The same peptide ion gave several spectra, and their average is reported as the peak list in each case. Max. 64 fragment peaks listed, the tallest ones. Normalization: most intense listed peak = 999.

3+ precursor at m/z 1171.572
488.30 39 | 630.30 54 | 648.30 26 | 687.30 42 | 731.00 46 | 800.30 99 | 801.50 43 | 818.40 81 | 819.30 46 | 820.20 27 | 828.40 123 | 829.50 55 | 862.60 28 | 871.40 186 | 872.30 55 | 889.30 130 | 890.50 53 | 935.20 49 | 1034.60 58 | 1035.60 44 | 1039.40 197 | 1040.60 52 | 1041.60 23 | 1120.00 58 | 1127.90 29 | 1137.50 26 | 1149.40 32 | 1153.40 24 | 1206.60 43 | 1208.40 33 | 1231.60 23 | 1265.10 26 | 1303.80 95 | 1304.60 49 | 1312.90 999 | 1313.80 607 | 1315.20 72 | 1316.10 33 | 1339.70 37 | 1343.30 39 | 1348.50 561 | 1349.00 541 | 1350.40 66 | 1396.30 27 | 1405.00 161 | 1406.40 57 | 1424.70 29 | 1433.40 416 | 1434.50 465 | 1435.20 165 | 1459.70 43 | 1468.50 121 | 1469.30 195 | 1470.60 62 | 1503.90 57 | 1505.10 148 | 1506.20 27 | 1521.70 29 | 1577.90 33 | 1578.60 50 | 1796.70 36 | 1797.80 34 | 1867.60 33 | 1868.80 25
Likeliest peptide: TGEAFAAGLAPDC[Carbamidomethyl]AITVHTQADTSSPDPLFNPLK
Confidence in the match: 99%
Mods: carbamidomethylation on C13
Calculated monoisotopic mass: 3511.6929 Da
Explained intensity: 49%
Bond coverage: 11 of 33
From protein: Phytase AppA (appA, P07102)
Protein's organism: Escherichia coli
Labelled peaks:
* 630.30 = b7-H2O
* 648.30 = b7
* 687.30 = b8-H2O
* 800.30 = b9-H2O
* 818.40 = b9
* 819.30 = b9 isotope
* 828.40 = y7
* 829.50 = y7 isotope
* 871.40 = b10-H2O
* 872.30 = b10-H2O isotope
* 889.30 = b10
* 1034.60 = y19++
* 1206.60 = y22++
* 1303.80 = y24-H2O++
* 1312.90 = y24++
* 1343.30 = b27++
* 1348.50 = y25++
* 1405.00 = y26++
* 1433.40 = y27++
* 1468.50 = y28++
* 1521.70 = b30++
* 1577.90 = y30++
* 1578.60 = b31++

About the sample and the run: Sample from Escherichia coli. The method of fragmentation was CID. Low-resolution MS/MS; allow 0.5 m/z on fragment masses.